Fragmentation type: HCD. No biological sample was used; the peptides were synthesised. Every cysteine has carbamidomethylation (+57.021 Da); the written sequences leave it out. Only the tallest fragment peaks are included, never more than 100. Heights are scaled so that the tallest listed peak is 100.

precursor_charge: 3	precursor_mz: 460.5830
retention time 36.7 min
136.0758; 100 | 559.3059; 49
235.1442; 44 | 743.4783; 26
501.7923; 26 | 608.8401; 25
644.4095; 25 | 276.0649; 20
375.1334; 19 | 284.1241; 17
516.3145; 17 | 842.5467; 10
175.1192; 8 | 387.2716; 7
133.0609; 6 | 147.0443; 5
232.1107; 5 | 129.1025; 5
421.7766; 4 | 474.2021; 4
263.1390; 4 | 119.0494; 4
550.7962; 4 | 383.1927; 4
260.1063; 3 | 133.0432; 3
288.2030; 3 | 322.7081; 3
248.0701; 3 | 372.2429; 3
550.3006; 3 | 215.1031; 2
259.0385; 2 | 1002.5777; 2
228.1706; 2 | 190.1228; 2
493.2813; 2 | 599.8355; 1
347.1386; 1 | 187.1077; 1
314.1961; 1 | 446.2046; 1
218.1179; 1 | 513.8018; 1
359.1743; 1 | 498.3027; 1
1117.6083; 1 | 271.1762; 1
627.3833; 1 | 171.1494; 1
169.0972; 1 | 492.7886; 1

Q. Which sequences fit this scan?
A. YVDCVVKEVLR
Certainty: 0.99

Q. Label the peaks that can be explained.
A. immonium C(cam) (133.0432); immonium Y (136.0758); y1 (175.1192); internal VD-CO (187.1077); internal VD (215.1031); internal VK (228.1706); internal CV-CO (232.1107); a2 (235.1442); internal DC-CO (248.0701); internal CV (260.1063); b2 (263.1390); y2-NH3 (271.1762); internal DC (276.0649); y2 (288.2030); y5-NH3^2 (314.1961); y5^2 (322.7081); internal CVV (359.1743); y6^2 (372.2429); internal VDC (375.1334); y3 (387.2716); y7^2 (421.7766); internal VDCV (474.2021); y8-H2O^2 (492.7886); y8-NH3^2 (493.2813); y4-H2O (498.3027); y8^2 (501.7923); y4 (516.3145); y9-H2O^2 (550.3006); y9-NH3^2 (550.7962); y9^2 (559.3059); y10-H2O^2 (599.8355); y10^2 (608.8401); y5-NH3 (627.3833); y5 (644.4095); y6 (743.4783); y7 (842.5467); y8 (1002.5777); y9 (1117.6083)

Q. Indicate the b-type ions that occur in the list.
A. b2.

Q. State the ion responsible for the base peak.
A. Peak m/z 136.0758 -> immonium Y: the immonium ion of tyrosine.